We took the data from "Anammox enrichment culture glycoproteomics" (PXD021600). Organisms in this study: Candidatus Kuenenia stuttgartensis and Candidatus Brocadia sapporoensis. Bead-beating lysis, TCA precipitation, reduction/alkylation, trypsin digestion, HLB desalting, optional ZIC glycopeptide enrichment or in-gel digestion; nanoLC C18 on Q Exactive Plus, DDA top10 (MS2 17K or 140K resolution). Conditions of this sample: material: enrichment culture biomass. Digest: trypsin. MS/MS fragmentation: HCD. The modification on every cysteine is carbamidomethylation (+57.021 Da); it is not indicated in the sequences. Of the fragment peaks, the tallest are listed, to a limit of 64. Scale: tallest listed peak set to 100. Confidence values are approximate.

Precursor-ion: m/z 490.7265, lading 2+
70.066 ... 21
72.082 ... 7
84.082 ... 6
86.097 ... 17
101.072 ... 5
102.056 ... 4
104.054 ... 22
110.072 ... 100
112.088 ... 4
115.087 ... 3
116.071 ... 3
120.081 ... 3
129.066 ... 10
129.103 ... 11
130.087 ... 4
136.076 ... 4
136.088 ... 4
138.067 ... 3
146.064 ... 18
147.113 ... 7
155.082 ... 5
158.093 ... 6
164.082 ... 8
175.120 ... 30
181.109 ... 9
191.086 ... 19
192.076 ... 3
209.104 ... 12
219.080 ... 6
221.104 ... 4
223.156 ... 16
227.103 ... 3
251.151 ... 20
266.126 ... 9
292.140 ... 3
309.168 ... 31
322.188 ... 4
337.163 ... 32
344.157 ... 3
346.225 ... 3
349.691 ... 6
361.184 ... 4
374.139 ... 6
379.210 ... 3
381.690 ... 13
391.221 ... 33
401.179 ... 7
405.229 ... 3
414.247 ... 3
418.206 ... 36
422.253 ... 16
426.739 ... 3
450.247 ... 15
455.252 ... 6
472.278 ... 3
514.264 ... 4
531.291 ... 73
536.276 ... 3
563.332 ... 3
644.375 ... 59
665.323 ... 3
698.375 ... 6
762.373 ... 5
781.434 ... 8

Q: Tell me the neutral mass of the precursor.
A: In daltons, 979.438, from (m/z − 1.00728) × 2.

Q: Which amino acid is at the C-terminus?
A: Lysine, i.e. K.

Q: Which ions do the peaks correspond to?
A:
70.066 → immonium P
84.082 → immonium K-NH3
86.097 → immonium L/I
102.056 → immonium E
104.054 → immonium M
129.103 → y1-H2O
130.087 → y1-NH3
147.113 → y1
191.086 → a2
219.080 → b2
349.691 → y6-CH4SO++
381.690 → y6++
472.278 → y4-CH4SO
536.276 → y4
665.323 → y5
698.375 → y6-CH4SO
762.373 → y6

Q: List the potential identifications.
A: MSPEM[Oxidation]IEK
Assignment confidence: 0.99

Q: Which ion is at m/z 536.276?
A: m/z 536.276 = y4; the last 4 residues (MIEK), charge 1+.

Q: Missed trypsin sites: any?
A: Zero missed sites.